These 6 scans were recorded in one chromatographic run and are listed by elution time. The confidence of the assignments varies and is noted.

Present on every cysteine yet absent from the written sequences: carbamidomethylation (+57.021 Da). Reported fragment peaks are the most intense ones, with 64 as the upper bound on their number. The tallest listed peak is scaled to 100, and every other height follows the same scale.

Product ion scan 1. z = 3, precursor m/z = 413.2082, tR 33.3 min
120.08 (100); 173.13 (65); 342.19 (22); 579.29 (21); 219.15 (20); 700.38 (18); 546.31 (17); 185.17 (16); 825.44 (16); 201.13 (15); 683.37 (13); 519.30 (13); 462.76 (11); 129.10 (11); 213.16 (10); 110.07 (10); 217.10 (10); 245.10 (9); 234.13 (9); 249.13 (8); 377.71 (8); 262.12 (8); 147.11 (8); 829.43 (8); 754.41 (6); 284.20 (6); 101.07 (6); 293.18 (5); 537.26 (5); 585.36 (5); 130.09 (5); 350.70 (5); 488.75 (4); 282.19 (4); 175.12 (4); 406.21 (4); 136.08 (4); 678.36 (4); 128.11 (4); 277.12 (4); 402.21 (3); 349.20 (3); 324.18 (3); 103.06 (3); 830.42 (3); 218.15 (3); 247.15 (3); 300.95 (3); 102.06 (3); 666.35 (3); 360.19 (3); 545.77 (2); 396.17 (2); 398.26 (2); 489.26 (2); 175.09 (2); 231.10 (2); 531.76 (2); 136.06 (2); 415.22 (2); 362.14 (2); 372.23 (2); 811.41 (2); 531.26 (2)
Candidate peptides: no peptide assigned

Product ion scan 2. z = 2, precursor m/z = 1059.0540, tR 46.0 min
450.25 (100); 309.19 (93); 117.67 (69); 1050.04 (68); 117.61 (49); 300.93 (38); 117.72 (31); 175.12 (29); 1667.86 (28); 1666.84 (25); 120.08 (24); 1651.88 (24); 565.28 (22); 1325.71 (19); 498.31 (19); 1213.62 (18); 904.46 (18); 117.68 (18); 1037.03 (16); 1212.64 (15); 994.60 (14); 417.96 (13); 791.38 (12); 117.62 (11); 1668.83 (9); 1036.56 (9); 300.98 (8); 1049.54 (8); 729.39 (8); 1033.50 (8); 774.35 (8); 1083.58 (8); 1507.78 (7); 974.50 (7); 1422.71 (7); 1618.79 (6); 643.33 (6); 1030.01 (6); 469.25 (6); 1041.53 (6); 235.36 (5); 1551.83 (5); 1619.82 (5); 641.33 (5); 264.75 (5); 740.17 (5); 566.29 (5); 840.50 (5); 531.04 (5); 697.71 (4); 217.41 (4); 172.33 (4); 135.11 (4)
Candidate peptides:
1) RVIEQTINEELPEDFQR with an M+1 precursor (0.99)
Marked peaks:
450.25 (100) <y3>; 309.19 (93) <none>; 117.67 (69) <none>; 1050.04 (68) <parent-NH3^2>; 117.61 (49) <none>; 300.93 (38) <none>; 117.72 (31) <none>; 175.12 (29) <y1>; 1667.86 (28) <none>; 1666.84 (25) <b14>; 120.08 (24) <F immonium>; 1651.88 (24) <none>; 565.28 (22) <y4>; 1325.71 (19) <b11>; 498.31 (19) <b4>; 1213.62 (18) <none>; 904.46 (18) <y7>; 117.68 (18) <none>; 1037.03 (16) <none>; 1212.64 (15) <b10>; 994.60 (14) <none>; 417.96 (13) <none>; 791.38 (12) <y6>; 117.62 (11) <none>; 1668.83 (9) <none>; 1036.56 (9) <none>; 300.98 (8) <none>; 1049.54 (8) <parent-H2O^2>; 729.39 (8) <none>; 1033.50 (8) <y8>; 774.35 (8) <y6-NH3>; 1083.58 (8) <b9>; 1507.78 (7) <none>; 974.50 (7) <none>; 1422.71 (7) <none>; 1618.79 (6) <y13>; 643.33 (6) <none>; 1030.01 (6) <none>; 469.25 (6) <none>; 1041.53 (6) <none>; 235.36 (5) <none>; 1551.83 (5) <b13>; 1619.82 (5) <none>; 641.33 (5) <none>; 264.75 (5) <none>; 740.17 (5) <none>; 566.29 (5) <none>; 840.50 (5) <b7>; 531.04 (5) <none>; 697.71 (4) <none>; 217.41 (4) <none>; 172.33 (4) <none>; 135.11 (4) <none>

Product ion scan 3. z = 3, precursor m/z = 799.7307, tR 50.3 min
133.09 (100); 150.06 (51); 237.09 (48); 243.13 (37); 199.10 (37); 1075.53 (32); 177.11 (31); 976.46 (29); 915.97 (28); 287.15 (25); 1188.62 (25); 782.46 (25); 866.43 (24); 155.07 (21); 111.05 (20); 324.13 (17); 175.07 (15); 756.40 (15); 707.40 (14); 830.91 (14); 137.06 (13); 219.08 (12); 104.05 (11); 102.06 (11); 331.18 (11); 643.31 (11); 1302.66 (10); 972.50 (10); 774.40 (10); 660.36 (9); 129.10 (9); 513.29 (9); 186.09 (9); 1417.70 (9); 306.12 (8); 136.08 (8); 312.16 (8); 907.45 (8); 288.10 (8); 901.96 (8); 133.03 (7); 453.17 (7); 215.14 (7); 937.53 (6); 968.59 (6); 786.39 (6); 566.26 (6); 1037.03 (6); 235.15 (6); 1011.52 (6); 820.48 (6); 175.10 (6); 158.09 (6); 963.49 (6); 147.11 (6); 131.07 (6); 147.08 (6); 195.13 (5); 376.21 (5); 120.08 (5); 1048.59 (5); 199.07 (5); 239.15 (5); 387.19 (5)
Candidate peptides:
1) RINEFNSDVLNDKDAVIESSM with an M+1 precursor (0.99)
Marked peaks:
133.09 (100) <none>; 150.06 (51) <y1>; 237.09 (48) <y2>; 243.13 (37) <none>; 199.10 (37) <none>; 1075.53 (32) <b9>; 177.11 (31) <none>; 976.46 (29) <b8>; 915.97 (28) <b16^2>; 287.15 (25) <none>; 1188.62 (25) <b10>; 782.46 (25) <none>; 866.43 (24) <b15^2>; 155.07 (21) <none>; 111.05 (20) <none>; 324.13 (17) <y3>; 175.07 (15) <int SS>; 756.40 (15) <none>; 707.40 (14) <none>; 830.91 (14) <b14^2>; 137.06 (13) <none>; 219.08 (12) <y2-H2O>; 104.05 (11) <M immonium>; 102.06 (11) <E immonium>; 331.18 (11) <none>; 643.31 (11) <none>; 1302.66 (10) <b11>; 972.50 (10) <b17^2>; 774.40 (10) <b6>; 660.36 (9) <b5>; 129.10 (9) <none>; 513.29 (9) <b4>; 186.09 (9) <none>; 1417.70 (9) <b12>; 306.12 (8) <y3-H2O>; 136.08 (8) <none>; 312.16 (8) <none>; 907.45 (8) <b16-NH3^2>; 288.10 (8) <none>; 901.96 (8) <none>; 133.03 (7) <none>; 453.17 (7) <y4>; 215.14 (7) <none>; 937.53 (6) <none>; 968.59 (6) <none>; 786.39 (6) <none>; 566.26 (6) <y5>; 1037.03 (6) <b18^2>; 235.15 (6) <none>; 1011.52 (6) <none>; 820.48 (6) <none>; 175.10 (6) <none>; 158.09 (6) <none>; 963.49 (6) <none>; 147.11 (6) <none>; 131.07 (6) <none>; 147.08 (6) <int SS-CO>; 195.13 (5) <none>; 376.21 (5) <none>; 120.08 (5) <F immonium>; 1048.59 (5) <none>; 199.07 (5) <none>; 239.15 (5) <none>; 387.19 (5) <none>

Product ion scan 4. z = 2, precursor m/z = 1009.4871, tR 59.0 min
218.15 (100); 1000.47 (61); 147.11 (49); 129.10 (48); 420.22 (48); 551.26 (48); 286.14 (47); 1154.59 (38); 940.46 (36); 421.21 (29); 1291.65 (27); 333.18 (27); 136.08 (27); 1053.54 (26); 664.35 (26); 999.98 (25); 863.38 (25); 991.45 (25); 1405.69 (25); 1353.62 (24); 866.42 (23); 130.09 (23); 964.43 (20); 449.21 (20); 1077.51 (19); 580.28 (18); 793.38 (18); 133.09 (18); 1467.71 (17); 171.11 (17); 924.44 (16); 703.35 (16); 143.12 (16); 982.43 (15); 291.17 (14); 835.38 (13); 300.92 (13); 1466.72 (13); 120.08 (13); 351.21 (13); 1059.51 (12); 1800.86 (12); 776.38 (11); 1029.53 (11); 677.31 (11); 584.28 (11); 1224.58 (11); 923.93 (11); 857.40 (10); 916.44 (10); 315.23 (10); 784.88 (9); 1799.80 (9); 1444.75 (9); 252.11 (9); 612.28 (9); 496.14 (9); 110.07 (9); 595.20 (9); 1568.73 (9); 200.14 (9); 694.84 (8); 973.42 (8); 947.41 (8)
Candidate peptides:
1) GLDYYNHTIFEIMSDAK with an M+1 precursor (0.99)
Marked peaks:
218.15 (100) <y2>; 1000.47 (61) <parent-NH3^2>; 147.11 (49) <y1>; 129.10 (48) <y1-H2O>; 420.22 (48) <y4>; 551.26 (48) <y5>; 286.14 (47) <b3>; 1154.59 (38) <y10>; 940.46 (36) <y8>; 421.21 (29) <a4>; 1291.65 (27) <y11>; 333.18 (27) <y3>; 136.08 (27) <Y immonium>; 1053.54 (26) <y9>; 664.35 (26) <y6>; 999.98 (25) <parent-H2O^2>; 863.38 (25) <b7>; 991.45 (25) <none>; 1405.69 (25) <y12>; 1353.62 (24) <b11>; 866.42 (23) <y14^2>; 130.09 (23) <y1-NH3>; 964.43 (20) <b8>; 449.21 (20) <b4>; 1077.51 (19) <b9>; 580.28 (18) <none>; 793.38 (18) <y7>; 133.09 (18) <none>; 1467.71 (17) <b12 M+1>; 171.11 (17) <b2>; 924.44 (16) <y15^2 M+1>; 703.35 (16) <y12^2>; 143.12 (16) <a2>; 982.43 (15) <none>; 291.17 (14) <none>; 835.38 (13) <a7>; 300.92 (13) <none>; 1466.72 (13) <b12>; 120.08 (13) <F immonium>; 351.21 (13) <none>; 1059.51 (12) <b9-H2O>; 1800.86 (12) <none>; 776.38 (11) <y13-NH3^2>; 1029.53 (11) <none>; 677.31 (11) <b11^2>; 584.28 (11) <a5>; 1224.58 (11) <b10>; 923.93 (11) <y15^2>; 857.40 (10) <y14-H2O^2>; 916.44 (10) <none>; 315.23 (10) <none>; 784.88 (9) <y13^2>; 1799.80 (9) <b15>; 1444.75 (9) <none>; 252.11 (9) <int NH>; 612.28 (9) <b5>; 496.14 (9) <none>; 110.07 (9) <H immonium>; 595.20 (9) <none>; 1568.73 (9) <none>; 200.14 (9) <y2-H2O>; 694.84 (8) <y12-NH3^2>; 973.42 (8) <none>; 947.41 (8) <b8-NH3>

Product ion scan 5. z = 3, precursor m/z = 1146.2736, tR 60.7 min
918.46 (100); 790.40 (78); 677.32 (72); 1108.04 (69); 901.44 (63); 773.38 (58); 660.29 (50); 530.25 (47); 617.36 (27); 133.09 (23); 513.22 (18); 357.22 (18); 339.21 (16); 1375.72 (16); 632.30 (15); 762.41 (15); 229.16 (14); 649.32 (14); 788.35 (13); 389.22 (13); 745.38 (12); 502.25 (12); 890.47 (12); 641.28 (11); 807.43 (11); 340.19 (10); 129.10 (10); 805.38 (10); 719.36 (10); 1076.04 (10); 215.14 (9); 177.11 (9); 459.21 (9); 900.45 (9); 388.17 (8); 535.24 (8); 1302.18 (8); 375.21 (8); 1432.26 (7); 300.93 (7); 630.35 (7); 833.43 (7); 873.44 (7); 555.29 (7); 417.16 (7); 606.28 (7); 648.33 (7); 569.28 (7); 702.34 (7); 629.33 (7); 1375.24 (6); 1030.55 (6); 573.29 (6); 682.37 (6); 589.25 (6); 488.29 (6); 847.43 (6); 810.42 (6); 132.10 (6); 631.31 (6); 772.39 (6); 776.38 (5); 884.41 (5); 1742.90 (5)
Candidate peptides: not identified

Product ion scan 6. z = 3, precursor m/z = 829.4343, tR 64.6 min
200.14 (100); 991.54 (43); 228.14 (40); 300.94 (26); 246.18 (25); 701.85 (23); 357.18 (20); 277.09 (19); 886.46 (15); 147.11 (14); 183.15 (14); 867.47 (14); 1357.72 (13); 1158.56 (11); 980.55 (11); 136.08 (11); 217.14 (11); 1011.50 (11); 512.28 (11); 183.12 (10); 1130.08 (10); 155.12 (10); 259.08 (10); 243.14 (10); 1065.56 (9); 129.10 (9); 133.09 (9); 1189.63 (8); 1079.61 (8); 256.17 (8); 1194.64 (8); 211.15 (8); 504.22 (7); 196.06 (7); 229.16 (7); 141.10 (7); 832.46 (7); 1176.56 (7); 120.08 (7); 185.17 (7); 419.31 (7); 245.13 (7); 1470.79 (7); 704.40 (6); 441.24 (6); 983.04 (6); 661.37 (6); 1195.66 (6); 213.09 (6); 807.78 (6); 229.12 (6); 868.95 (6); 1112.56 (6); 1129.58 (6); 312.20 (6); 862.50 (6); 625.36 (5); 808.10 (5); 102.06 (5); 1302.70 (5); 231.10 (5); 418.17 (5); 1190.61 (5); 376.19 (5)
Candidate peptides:
1) NIEM(ox)PITEAIYDVLYNKTDVK with an M+1 precursor (0.99)
Marked peaks:
200.14 (100) <a2>; 991.54 (43) <y17^2>; 228.14 (40) <b2>; 300.94 (26) <none>; 246.18 (25) <y2>; 701.85 (23) <none>; 357.18 (20) <b3>; 277.09 (19) <int EM(ox)>; 886.46 (15) <y15^2>; 147.11 (14) <y1>; 183.15 (14) <int PI-CO>; 867.47 (14) <y7>; 1357.72 (13) <y11>; 1158.56 (11) <none>; 980.55 (11) <y8>; 136.08 (11) <Y immonium>; 217.14 (11) <none>; 1011.50 (11) <none>; 512.28 (11) <int PITEA>; 183.12 (10) <none>; 1130.08 (10) <y19^2 M+1>; 155.12 (10) <none>; 259.08 (10) <int EM(ox)-H2O>; 243.14 (10) <int IE>; 1065.56 (9) <none>; 129.10 (9) <y1-H2O>; 133.09 (9) <none>; 1189.63 (8) <none>; 1079.61 (8) <y9>; 256.17 (8) <none>; 1194.64 (8) <y10>; 211.15 (8) <int PI>; 504.22 (7) <b4>; 196.06 (7) <none>; 229.16 (7) <y2-NH3>; 141.10 (7) <none>; 832.46 (7) <none>; 1176.56 (7) <none>; 120.08 (7) <none>; 185.17 (7) <none>; 419.31 (7) <none>; 245.13 (7) <none>; 1470.79 (7) <y12>; 704.40 (6) <y6>; 441.24 (6) <int PITE>; 983.04 (6) <y17-NH3^2>; 661.37 (6) <none>; 1195.66 (6) <none>; 213.09 (6) <int TE-H2O>; 807.78 (6) <none>; 229.12 (6) <none>; 868.95 (6) <none>; 1112.56 (6) <none>; 1129.58 (6) <y19^2>; 312.20 (6) <int PIT>; 862.50 (6) <none>; 625.36 (5) <int PITEAI>; 808.10 (5) <none>; 102.06 (5) <E immonium>; 1302.70 (5) <none>; 231.10 (5) <int TE>; 418.17 (5) <none>; 1190.61 (5) <none>; 376.19 (5) <none>

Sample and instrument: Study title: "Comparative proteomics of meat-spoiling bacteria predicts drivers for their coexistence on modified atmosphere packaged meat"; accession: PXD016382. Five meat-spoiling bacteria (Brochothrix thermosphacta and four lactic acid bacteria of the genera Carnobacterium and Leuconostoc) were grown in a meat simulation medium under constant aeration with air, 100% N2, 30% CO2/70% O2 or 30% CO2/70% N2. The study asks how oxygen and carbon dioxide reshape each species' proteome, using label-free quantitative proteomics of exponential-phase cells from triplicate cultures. Sample conditions: material: bacterial cells; medium: meat simulation medium; time: exponential growth phase. Peptides were produced with trypsin as the protease. Setup: Q Exactive HF-X, HCD.